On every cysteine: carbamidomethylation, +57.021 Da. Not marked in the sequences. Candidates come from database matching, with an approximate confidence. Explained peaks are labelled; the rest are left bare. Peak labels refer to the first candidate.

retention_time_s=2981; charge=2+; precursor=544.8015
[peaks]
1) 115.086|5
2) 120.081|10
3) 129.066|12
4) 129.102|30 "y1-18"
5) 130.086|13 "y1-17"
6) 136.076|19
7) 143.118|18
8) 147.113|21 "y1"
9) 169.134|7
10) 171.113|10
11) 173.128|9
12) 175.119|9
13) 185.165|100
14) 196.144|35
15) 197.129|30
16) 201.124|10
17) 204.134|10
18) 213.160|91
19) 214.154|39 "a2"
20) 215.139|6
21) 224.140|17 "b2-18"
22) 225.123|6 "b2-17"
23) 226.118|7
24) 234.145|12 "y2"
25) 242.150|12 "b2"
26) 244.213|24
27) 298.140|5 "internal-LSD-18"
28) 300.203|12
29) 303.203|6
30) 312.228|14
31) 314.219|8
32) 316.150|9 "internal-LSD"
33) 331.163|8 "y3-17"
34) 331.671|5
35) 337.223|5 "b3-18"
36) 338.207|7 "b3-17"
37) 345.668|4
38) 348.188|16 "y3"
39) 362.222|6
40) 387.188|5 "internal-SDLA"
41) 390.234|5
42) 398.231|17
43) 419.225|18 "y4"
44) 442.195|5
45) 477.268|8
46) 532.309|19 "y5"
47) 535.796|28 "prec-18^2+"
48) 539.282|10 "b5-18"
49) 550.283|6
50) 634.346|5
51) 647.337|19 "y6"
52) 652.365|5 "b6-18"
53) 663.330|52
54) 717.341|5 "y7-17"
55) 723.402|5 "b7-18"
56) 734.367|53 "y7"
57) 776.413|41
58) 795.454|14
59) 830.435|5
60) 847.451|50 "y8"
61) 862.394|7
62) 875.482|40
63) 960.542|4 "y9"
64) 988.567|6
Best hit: QILSDLANSK
Confidence: 0.99
Not ruled out: none found
Mods: none; Chemical formula: C46H81N13O17; Mass error: +1.0 ppm; Share of listed intensity explained: 38%; Cleavages seen: 9 of 9; Observed mass: 1087.588 Da
Likely co-fragmented peptide: VLVIGESSVGK, 2+, precursor 544.32. Ions: y2 204.134, b2 213.160, y3 303.203, b3 312.228, y4 390.234, y5 477.268, y7 663.330, y8 776.413, y9 875.482, y10 988.567

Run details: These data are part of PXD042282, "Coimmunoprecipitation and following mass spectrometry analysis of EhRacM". Material from Entamoeba histolytica HM-1:IMSS was analysed. Recorded for this sample: strain: HM-1:IMSS; material: trophozoites; genotype: HA-EhRacM overexpression; treatment: DSP crosslinking; medium: BIS medium; extract: anti-HA co-immunoprecipitation eluate. Cleaved with trypsin. The instrument in this experiment was Orbitrap Fusion Lumos.